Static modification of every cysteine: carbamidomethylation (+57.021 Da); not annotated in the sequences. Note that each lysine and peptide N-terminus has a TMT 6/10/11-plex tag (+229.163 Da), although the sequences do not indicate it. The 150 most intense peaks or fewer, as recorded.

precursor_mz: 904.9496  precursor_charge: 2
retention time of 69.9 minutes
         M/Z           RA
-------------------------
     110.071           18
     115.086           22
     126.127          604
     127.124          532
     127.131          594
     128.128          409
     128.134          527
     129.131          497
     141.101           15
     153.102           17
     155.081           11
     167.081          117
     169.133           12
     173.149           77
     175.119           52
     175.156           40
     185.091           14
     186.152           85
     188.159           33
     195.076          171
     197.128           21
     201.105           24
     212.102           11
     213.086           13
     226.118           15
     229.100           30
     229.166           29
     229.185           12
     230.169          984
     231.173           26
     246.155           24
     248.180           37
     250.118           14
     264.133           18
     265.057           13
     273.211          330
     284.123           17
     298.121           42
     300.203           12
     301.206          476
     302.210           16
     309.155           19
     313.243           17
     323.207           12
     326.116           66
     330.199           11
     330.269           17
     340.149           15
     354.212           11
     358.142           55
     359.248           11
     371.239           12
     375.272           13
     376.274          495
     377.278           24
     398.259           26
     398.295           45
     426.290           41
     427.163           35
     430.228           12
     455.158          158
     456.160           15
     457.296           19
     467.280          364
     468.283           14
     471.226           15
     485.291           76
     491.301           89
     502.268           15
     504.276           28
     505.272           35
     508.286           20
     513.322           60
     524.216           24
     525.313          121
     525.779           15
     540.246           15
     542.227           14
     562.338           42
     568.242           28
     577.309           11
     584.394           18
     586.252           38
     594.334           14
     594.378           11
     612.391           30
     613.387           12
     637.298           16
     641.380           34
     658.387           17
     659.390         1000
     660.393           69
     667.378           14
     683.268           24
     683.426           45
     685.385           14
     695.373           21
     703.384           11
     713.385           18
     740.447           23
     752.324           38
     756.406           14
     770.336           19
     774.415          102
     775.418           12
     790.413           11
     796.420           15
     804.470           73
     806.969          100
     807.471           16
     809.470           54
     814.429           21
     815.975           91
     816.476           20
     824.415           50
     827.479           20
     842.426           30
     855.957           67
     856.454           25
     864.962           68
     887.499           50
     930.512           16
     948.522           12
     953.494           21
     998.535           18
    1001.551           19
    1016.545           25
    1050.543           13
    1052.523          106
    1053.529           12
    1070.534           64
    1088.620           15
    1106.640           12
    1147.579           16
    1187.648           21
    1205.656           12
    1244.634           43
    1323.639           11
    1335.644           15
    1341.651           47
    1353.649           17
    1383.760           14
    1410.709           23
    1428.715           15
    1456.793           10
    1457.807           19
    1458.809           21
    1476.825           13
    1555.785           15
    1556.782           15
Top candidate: APS[Phospho]PMEIDPADK
Certainty: 99%
Modified residues: phosphorylation on S3
Calculated monoisotopic mass: 1807.8833 Da
Precursor error: +0.7 ppm
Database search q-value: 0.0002
Protein: Exophilin-5 (EXPH5, Q8NEV8)
Measured neutral mass: 1807.885 Da
Stretches of unproven order: none
Labelled peaks: 126.127 is tag reporter, 127.124 is tag reporter, 127.131 is tag reporter, 128.128 is tag reporter, 128.134 is tag reporter, 129.131 is tag reporter, 185.091 is int(DP-CO), 201.105 is int(PM-CO), 213.086 is int(DP), 229.100 is int(PM), 230.169 is whole tag, 231.173 is whole tag 13C, 265.057 is int(PS[Phospho]), 273.211 is a1, 284.123 is int(DPA), 301.206 is b1, 302.210 is b1 13C, 358.142 is int(PME), 359.248 is y1-NH3, 376.274 is y1, 377.278 is y1 13C, 398.259 is b2, 467.280 is b3-H3PO4, 468.283 is b3-H3PO4 13C, 471.226 is int(PMEI), 491.301 is y2, 562.338 is y3, 586.252 is int(PMEID), 641.380 is y4-H2O, 659.390 is y4, 660.393 is y4 13C, 695.373 is b5-H3PO4, 756.406 is y5-H2O, 774.415 is y5, 775.418 is y5 13C, 824.415 is b6-H3PO4, 855.957 is parent-H3PO4²⁺, 856.454 is parent-H3PO4²⁺ 13C, 887.499 is y6, 998.535 is y7-H2O, 1016.545 is y7, 1052.523 is b8-H3PO4, 1053.529 is b8-H3PO4 13C, 1147.579 is y8, 1244.634 is y9, 1335.644 is b11-H3PO4, 1410.709 is y11-H3PO4

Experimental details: Taxonomy: Homo sapiens. Sample details: strain: HuCCT1; material: biliary tract cancer cells; extract: IMAC phosphopeptide enrichment. The digesting enzyme was trypsin. Which instrument? Q Exactive.